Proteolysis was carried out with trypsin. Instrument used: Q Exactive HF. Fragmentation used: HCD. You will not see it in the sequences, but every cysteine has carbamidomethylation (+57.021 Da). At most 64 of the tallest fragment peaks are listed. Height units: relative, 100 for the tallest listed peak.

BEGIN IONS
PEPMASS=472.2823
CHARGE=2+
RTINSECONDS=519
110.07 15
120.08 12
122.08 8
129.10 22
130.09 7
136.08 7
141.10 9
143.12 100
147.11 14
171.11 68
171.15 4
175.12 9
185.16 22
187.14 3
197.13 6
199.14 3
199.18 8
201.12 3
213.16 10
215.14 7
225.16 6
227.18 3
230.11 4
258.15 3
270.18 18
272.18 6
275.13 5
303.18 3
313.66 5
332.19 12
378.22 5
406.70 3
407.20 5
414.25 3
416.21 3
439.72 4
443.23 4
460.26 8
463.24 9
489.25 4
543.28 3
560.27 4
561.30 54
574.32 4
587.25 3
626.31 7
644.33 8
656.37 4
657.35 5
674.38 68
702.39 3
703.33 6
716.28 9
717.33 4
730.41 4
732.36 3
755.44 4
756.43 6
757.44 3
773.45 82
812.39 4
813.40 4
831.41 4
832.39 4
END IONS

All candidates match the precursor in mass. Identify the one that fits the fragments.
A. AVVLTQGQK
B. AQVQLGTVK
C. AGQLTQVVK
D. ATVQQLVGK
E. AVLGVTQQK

Choose A, AVVLTQGQK.

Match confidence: very high
Marked peaks: [(147.11, "y1"), (332.19, "y3"), (460.26, "y4"), (561.30, "y5"), (674.38, "y6"), (773.45, "y7"), (171.11, "b2"), (270.18, "b3"), (129.10, "y1-H2O"), (130.09, "y1-NH3"), (258.15, "y2-NH3"), (443.23, "y4-NH3"), (543.28, "y5-H2O"), (656.37, "y6-H2O"), (755.44, "y7-H2O"), (756.43, "y7-NH3"), (378.22, "y7-H2O++"), (143.12, "a2"), (171.15, "internal-VV-CO"), (185.16, "internal-VL-CO"), (187.14, "internal-LT-CO"), (197.13, "internal-LT-H2O"), (199.14, "internal-VV"), (213.16, "internal-VL"), (215.14, "internal-LT"), (230.11, "internal-TQ")]